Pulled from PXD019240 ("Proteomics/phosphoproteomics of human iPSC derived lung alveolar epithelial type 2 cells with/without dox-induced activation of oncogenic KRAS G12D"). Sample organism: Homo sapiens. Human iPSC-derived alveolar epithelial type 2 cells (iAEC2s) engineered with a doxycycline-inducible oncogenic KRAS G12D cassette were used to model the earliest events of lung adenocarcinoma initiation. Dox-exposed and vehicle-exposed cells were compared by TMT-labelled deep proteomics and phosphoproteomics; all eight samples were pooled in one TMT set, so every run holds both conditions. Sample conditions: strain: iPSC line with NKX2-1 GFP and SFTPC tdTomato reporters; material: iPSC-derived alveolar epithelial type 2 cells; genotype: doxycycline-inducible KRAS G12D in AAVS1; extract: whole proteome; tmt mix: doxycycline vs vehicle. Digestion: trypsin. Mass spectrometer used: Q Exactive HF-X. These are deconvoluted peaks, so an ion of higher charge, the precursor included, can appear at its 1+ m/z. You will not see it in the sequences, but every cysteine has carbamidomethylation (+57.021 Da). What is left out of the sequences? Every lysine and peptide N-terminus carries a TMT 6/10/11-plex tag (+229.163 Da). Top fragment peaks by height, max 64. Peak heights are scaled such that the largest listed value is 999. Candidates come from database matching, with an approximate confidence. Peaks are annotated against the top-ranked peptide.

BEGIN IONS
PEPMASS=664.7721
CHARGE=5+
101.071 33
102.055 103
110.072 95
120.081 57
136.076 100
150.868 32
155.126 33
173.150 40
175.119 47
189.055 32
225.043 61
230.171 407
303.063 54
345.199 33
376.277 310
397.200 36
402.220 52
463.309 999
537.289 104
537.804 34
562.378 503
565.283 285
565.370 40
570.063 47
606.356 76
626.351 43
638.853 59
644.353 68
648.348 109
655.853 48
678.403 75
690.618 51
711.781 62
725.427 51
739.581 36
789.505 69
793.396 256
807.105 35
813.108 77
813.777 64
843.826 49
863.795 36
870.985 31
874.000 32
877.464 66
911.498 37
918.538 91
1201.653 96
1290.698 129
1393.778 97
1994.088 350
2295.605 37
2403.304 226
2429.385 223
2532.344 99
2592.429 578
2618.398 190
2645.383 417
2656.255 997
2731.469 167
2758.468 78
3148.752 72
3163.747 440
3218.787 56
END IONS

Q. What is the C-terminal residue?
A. Lysine, i.e. K.

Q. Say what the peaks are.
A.
376.277	y1
463.309	y2
562.378	y3
789.505	y6
345.199	b1
402.220	b2
565.283	b3
793.396	b5
1393.778	b9
1201.653	b15++
2645.383	b18
2758.468	b19
537.289	a3
101.071	imm. Q
102.055	imm. E
110.072	imm. H
136.076	imm. Y
230.171	intact tag

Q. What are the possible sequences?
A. DGYVEVSGKHEEKQQEGGIVSK (confidence 99%)

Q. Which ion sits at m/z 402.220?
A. Identity of m/z 402.220: b2 - the first 2 residues (DG), charge 1+.